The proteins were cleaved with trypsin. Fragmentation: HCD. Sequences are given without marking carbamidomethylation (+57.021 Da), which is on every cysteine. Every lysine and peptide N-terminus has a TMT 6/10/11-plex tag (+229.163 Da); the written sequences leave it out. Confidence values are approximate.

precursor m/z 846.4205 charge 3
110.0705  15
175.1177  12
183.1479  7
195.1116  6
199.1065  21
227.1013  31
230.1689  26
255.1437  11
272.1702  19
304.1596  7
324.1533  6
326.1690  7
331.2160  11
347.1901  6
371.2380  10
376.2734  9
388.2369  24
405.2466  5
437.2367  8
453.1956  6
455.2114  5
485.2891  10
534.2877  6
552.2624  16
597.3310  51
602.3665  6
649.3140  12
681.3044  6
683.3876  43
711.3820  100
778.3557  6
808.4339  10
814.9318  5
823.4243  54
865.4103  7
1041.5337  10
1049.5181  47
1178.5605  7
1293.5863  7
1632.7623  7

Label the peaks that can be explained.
[(175.1177, "y1"), (195.1116, "int PP"), (199.1065, "int PE-CO"), (227.1013, "int PE"), (230.1689, "cleaved tag"), (255.1437, "y2-NH3"), (272.1702, "y2"), (324.1533, "int PPE"), (326.1690, "int PEV"), (331.2160, "b1"), (371.2380, "y3"), (388.2369, "b2"), (405.2466, "int PPPL"), (437.2367, "int PPLE"), (453.1956, "int EPEP"), (455.2114, "int PLED"), (485.2891, "b3"), (534.2877, "int PPPLE"), (552.2624, "int PPLED"), (597.3310, "y5"), (649.3140, "int PPPLED"), (681.3044, "int PPLEDE"), (683.3876, "a5"), (711.3820, "b5"), (808.4339, "b6"), (823.4243, "y7"), (865.4103, "y15++"), (1049.5181, "y9"), (1178.5605, "y10"), (1293.5863, "y11"), (1632.7623, "y14")]

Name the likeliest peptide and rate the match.
TGPPEPPPLEDEPEPEPEVPR (confidence 99%)

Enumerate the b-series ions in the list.
b1, b2, b3, b5 and b6.